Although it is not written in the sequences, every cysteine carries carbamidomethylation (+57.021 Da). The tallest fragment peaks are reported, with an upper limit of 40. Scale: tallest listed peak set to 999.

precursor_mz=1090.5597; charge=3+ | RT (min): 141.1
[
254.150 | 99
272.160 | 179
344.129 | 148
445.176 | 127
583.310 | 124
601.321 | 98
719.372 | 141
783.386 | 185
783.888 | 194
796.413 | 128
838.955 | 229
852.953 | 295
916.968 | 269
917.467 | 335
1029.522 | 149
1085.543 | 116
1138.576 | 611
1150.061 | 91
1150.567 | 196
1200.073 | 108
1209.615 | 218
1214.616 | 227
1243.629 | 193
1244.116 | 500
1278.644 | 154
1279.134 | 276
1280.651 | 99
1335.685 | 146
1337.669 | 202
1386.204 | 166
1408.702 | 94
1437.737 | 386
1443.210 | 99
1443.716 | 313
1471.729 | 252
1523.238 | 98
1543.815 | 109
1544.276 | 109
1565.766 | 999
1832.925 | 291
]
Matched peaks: 1138.576 -> y9 | 1209.615 -> y10 | 1280.651 -> y11 | 1337.669 -> y12 | 1565.766 -> y14 | 783.386 -> y14²⁺ | 1832.925 -> y17 | 916.968 -> y17²⁺ | 1150.061 -> y22²⁺ | 1443.210 -> y27²⁺ | 272.160 -> b3 | 601.321 -> b6 | 1437.737 -> b14 | 719.372 -> b14²⁺ | 796.413 -> b16²⁺ | 852.953 -> b17²⁺ | 254.150 -> b3-H2O | 583.310 -> b6-H2O | 783.888 -> y14²⁺ 13C | 917.467 -> y17²⁺ 13C | 1150.567 -> y22²⁺ 13C | 1443.716 -> y27²⁺ 13C
Call: ALSIDTIEKANSGHPGLPMGAAPMAYTLWTR, good
PTMs: none | Formula: C145H229N39O43S2 | Calculated mass: 3268.6373 Da | Bond coverage: 11 of 30

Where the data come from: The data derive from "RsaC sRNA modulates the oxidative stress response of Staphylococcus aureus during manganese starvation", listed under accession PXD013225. The sample comes from Staphylococcus aureus. Recorded for this sample: material: cytoplasmic proteins; method: label-free nanoLC-MS/MS. Protein digestion was performed with trypsin.